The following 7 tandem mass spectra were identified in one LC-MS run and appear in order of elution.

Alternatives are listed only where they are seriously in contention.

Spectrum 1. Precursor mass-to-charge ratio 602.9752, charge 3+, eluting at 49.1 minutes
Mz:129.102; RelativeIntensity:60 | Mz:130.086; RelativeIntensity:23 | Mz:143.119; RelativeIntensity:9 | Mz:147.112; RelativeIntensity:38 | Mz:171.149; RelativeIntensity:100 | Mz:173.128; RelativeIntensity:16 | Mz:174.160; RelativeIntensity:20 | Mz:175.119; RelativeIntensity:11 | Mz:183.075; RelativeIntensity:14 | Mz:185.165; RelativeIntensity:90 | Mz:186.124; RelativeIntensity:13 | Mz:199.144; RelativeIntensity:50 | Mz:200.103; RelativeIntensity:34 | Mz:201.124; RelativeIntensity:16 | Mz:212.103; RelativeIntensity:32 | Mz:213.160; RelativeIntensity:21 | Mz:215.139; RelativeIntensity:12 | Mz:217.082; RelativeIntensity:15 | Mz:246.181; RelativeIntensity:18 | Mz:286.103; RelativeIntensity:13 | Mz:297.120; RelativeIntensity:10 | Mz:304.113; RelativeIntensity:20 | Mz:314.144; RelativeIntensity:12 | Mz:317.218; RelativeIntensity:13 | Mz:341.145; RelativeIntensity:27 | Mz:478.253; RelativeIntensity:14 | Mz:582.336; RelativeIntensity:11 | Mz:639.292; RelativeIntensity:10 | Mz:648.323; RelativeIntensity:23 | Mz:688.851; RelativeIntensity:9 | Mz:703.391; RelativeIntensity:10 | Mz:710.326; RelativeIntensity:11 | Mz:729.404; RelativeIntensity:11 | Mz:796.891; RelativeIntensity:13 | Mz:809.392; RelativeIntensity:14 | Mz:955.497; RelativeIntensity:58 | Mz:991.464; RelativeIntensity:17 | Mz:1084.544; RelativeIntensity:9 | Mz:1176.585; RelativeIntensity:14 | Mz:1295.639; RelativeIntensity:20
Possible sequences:
1) VVAQNPNEPEFHQAVK [very high, 99%]
Formula: C80H123N23O25 | Calculated monoisotopic mass: 1805.9060 Da | Matched intensity: 62% | Precursor neutral mass: 1805.904 Da
Explained peaks:
m/z 171.149: a2+
m/z 129.102: y1-H2O+
m/z 955.497: y8+
m/z 199.144: b2+
m/z 147.112: y1+
m/z 200.103: AQ internal
m/z 212.103: NP internal
m/z 341.145: PNE internal
m/z 648.323: y11++
m/z 130.086: y1-NH3+
m/z 1295.639: y11+
m/z 246.181: y2+
m/z 478.253: y8++
m/z 317.218: y3+
m/z 314.144: AQN internal
m/z 710.326: PEFHQA internal
m/z 729.404: y6+
m/z 582.336: y5+
m/z 639.292: PEFHQ internal
m/z 1084.544: y9+

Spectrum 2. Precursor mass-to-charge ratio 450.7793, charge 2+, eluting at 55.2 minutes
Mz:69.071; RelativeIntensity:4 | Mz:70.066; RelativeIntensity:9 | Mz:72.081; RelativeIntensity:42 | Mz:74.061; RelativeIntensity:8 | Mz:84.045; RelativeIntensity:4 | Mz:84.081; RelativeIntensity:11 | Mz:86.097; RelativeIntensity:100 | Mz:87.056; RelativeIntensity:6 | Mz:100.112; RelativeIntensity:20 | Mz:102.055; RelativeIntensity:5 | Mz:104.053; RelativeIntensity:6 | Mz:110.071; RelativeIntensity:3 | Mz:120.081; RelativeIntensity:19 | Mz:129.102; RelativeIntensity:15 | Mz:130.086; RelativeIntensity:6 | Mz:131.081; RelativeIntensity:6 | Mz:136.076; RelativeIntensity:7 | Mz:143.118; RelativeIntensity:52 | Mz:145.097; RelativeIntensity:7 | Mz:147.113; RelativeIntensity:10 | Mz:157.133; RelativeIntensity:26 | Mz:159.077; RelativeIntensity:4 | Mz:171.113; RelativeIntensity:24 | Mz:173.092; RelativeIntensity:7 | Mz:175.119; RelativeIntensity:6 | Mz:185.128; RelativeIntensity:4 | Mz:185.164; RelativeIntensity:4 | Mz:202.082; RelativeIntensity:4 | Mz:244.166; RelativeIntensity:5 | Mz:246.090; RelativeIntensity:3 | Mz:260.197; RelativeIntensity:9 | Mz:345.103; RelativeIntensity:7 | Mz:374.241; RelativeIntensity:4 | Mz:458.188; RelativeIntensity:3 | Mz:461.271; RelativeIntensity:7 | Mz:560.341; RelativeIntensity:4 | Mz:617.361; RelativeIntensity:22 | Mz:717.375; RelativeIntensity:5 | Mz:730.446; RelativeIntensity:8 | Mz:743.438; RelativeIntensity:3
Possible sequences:
1) AVIGVSNLK [very high, 99%]
Formula: C40H73N11O12 | Calculated monoisotopic mass: 899.5440 Da | Matched intensity: 65% | Precursor neutral mass: 899.544 Da
Explained peaks:
m/z 86.097: immonium L/I
m/z 143.118: a2+
m/z 72.081: immonium V
m/z 171.113: b2+
m/z 617.361: y6+
m/z 129.102: y1-H2O+
m/z 84.081: immonium K-NH3
m/z 147.113: y1+
m/z 260.197: y2+
m/z 730.446: y7+
m/z 461.271: y4+
m/z 87.056: immonium N
m/z 130.086: y1-NH3+
m/z 374.241: y3+
m/z 202.082: SN internal
m/z 560.341: y5+

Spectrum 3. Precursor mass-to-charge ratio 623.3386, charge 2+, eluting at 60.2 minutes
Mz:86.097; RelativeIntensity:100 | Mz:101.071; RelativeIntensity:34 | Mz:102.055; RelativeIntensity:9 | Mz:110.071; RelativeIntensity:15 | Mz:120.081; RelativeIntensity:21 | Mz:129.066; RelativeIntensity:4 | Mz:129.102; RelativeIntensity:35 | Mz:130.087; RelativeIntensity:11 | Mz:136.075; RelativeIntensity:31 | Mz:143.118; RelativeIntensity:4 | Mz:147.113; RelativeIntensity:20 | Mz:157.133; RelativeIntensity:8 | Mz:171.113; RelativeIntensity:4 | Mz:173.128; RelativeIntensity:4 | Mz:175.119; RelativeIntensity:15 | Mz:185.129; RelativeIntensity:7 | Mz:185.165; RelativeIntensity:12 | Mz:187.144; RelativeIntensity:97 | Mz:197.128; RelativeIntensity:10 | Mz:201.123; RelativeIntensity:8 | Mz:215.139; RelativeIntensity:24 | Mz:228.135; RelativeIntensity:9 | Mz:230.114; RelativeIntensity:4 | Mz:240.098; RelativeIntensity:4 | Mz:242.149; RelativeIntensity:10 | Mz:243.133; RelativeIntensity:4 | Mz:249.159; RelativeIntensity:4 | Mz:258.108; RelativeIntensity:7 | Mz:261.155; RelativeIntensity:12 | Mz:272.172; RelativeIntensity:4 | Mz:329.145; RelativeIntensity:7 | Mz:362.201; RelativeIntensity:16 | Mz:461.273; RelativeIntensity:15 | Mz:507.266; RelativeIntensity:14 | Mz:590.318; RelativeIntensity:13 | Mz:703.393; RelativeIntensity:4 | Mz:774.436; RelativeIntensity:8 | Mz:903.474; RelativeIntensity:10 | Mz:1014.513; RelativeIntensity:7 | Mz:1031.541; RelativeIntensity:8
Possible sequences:
1) TIQEALEVTNK [very high, 99%]
Formula: C53H92N14O20 | Calculated monoisotopic mass: 1244.6612 Da | Matched intensity: 80% | Precursor neutral mass: 1244.663 Da
Explained peaks:
m/z 86.097: immonium L/I
m/z 187.144: a2+
m/z 129.102: y1-H2O+
m/z 101.071: immonium Q
m/z 215.139: b2+
m/z 147.113: y1+
m/z 362.201: y3+
m/z 461.273: y4+
m/z 507.266: y9-H2O++
m/z 590.318: y5+
m/z 261.155: y2+
m/z 130.087: y1-NH3+
m/z 242.149: IQ internal
m/z 903.474: y8+
m/z 197.128: b2-H2O+
m/z 102.055: immonium E
m/z 1031.541: y9+
m/z 157.133: AL-CO internal
m/z 201.123: VT internal
m/z 774.436: y7+
m/z 1014.513: y9-NH3+
m/z 258.108: QE internal
m/z 185.129: AL internal
m/z 329.145: QEA internal
m/z 703.393: y6+
m/z 243.133: LE internal
m/z 173.128: VT-CO internal
m/z 230.114: QE-CO internal
m/z 240.098: QE-H2O internal

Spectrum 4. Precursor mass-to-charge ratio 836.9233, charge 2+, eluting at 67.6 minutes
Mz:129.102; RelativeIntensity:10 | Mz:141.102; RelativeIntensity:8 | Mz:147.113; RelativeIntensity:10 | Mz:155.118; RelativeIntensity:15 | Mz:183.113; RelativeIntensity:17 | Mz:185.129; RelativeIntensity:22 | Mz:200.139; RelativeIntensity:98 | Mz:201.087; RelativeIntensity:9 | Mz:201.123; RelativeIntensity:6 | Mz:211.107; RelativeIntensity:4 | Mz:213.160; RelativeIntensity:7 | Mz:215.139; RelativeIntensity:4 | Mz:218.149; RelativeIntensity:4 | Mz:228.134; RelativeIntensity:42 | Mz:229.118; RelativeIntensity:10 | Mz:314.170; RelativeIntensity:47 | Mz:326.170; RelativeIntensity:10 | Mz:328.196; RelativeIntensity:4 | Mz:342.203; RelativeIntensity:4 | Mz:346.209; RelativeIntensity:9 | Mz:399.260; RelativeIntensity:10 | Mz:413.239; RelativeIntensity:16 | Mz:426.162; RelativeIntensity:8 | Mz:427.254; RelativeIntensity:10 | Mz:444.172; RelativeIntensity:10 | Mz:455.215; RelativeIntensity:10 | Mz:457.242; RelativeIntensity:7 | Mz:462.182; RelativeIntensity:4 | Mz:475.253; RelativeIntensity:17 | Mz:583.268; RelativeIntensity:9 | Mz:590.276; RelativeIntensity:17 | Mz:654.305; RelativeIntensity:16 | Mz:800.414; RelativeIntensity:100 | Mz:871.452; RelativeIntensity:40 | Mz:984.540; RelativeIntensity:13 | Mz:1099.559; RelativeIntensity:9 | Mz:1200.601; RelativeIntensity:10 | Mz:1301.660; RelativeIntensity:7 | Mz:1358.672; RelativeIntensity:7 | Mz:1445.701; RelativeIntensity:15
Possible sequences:
1) NISGTTDLAPLDEQAK [very high, 99%]
Formula: C70H117N19O28 | Calculated monoisotopic mass: 1671.8315 Da | Matched intensity: 76% | Precursor neutral mass: 1671.832 Da
Explained peaks:
m/z 800.414: y7+
m/z 200.139: a2+
m/z 228.134: b2+
m/z 871.452: y8+
m/z 185.129: LA internal
m/z 590.276: y5+
m/z 475.253: y4+
m/z 654.305: PLDEQA internal
m/z 1445.701: y14+
m/z 984.540: y9+
m/z 444.172: DEQA internal
m/z 147.113: y1+
m/z 1200.601: y11+
m/z 229.118: DL internal
m/z 129.102: y1-H2O+
m/z 455.215: PLDE internal
m/z 326.170: PLD internal
m/z 346.209: y3+
m/z 583.268: PLDEQ internal
m/z 1099.559: y10+
m/z 1301.660: y12+
m/z 457.242: y4-H2O+
m/z 1358.672: y13+
m/z 201.123: y2-NH3+
m/z 211.107: b2-NH3+
m/z 328.196: y3-H2O+
m/z 218.149: y2+

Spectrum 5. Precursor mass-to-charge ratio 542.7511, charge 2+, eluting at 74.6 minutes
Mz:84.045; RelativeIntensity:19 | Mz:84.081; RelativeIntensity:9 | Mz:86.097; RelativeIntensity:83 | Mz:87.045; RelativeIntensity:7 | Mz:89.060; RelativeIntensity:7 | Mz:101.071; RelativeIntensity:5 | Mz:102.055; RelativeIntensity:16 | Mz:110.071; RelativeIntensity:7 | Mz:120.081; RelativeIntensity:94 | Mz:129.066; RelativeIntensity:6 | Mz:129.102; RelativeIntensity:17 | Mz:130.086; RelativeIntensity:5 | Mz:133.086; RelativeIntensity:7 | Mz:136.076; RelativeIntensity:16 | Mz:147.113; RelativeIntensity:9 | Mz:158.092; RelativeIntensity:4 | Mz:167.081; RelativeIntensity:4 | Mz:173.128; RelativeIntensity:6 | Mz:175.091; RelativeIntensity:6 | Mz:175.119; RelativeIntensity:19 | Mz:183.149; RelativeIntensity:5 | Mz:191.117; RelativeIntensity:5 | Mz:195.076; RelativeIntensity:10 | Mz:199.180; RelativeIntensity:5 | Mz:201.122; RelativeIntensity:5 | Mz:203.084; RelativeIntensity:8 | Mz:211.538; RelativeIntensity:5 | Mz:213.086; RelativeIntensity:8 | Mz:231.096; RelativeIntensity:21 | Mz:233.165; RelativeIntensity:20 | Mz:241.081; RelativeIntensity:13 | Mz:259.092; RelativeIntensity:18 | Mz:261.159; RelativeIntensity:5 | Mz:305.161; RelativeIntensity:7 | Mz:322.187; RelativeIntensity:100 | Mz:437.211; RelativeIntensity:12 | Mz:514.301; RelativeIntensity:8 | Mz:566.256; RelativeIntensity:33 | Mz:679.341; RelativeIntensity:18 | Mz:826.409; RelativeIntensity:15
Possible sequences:
1) EEFIEDFR [very high, 99%]
Formula: C49H69N11O17 | Calculated monoisotopic mass: 1083.4873 Da | Matched intensity: 75% | Precursor neutral mass: 1083.488 Da
Explained peaks:
m/z 322.187: y2+
m/z 120.081: immonium F
m/z 86.097: immonium L/I
m/z 566.256: y4+
m/z 231.096: a2+
m/z 233.165: FI-CO internal
m/z 175.119: y1+
m/z 84.045: immonium E-H2O
m/z 679.341: y5+
m/z 259.092: b2+
m/z 102.055: a1+
m/z 826.409: y6+
m/z 241.081: b2-H2O+
m/z 437.211: y3+
m/z 305.161: y2-NH3+
m/z 261.159: FI internal
m/z 158.092: y1-NH3+

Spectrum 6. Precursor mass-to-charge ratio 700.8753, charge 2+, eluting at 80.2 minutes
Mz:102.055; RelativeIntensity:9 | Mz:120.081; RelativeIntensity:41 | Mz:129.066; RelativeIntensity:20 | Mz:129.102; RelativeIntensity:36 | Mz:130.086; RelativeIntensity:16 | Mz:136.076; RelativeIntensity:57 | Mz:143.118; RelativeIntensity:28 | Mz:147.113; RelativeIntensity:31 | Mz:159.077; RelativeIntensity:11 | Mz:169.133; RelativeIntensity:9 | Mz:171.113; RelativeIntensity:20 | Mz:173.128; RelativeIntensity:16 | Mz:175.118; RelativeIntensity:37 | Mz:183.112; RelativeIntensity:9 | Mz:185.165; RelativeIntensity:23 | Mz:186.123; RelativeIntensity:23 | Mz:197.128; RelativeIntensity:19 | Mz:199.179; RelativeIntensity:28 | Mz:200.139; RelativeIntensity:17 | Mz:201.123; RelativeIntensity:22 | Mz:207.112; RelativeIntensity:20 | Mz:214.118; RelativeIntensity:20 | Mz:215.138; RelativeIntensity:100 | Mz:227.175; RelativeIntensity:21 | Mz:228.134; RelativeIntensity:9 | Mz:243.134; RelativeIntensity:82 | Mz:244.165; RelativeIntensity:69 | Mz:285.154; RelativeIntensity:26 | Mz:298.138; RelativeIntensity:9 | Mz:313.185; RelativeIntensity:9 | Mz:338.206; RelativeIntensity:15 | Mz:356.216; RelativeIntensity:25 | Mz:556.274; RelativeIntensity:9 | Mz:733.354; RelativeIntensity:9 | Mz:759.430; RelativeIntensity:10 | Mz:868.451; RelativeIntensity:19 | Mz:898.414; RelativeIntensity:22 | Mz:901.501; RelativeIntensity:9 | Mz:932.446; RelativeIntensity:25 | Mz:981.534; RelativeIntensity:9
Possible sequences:
1) EILLAQIM[Oxidation]NDPK [very high, 99%]
Formula: C61H105N15O20S | Calculated monoisotopic mass: 1399.7381 Da | Matched intensity: 47% | Precursor neutral mass: 1399.736 Da
Explained peaks:
m/z 215.138: a2+
m/z 243.134: b2+
m/z 244.165: y2+
m/z 129.102: y1-H2O+
m/z 147.113: y1+
m/z 932.446: y8+
m/z 356.216: b3+
m/z 868.451: y8-CH4SO+
m/z 130.086: y1-NH3+
m/z 338.206: b3-H2O+
m/z 102.055: a1+
m/z 556.274: y5-CH4SO+
m/z 981.534: y9-CH4SO+
m/z 733.354: y6+
m/z 313.185: LAQ internal

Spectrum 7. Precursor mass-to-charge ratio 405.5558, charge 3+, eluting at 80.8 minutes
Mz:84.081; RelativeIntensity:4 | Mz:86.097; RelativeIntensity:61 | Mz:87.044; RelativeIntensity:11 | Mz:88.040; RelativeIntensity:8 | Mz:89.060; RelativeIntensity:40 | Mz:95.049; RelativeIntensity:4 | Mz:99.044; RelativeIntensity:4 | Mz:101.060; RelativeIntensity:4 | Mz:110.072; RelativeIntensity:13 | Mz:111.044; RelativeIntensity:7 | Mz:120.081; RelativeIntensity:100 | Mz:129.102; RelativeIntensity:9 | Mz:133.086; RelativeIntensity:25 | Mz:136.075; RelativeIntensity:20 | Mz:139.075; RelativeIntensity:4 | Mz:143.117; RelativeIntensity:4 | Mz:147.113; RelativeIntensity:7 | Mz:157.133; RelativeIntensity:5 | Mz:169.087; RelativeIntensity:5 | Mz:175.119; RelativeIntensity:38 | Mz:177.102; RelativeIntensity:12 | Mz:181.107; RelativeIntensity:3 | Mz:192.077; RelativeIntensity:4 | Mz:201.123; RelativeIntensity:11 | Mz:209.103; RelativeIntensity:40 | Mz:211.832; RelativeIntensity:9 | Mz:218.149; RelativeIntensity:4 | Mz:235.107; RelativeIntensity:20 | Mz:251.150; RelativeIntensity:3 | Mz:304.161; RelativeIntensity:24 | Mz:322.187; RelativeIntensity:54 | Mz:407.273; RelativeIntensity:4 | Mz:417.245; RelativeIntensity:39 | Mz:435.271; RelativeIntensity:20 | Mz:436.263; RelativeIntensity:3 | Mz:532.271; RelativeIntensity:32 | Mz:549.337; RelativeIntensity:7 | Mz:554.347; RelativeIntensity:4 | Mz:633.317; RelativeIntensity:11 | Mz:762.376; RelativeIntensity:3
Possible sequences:
1) AHLLFTDLER [very high, 99%]
Formula: C55H87N15O16 | Calculated monoisotopic mass: 1213.6455 Da | Matched intensity: 67% | Precursor neutral mass: 1213.646 Da
Explained peaks:
m/z 120.081: immonium F
m/z 86.097: immonium L/I
m/z 322.187: b3+
m/z 209.103: b2+
m/z 417.245: y3+
m/z 175.119: y1+
m/z 532.271: y4+
m/z 304.161: y2+
m/z 435.271: b4+
m/z 110.072: immonium H
m/z 633.317: y5+
m/z 88.040: immonium D
m/z 407.273: a4+
m/z 181.107: a2+
m/z 762.376: y6-H2O+
m/z 251.150: HL internal

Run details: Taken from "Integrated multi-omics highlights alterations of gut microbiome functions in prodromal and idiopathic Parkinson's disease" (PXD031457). Sample conditions: organism: human gut metagenome; material: feces. Proteins were digested with trypsin. MS/MS acquired on Q Exactive HF.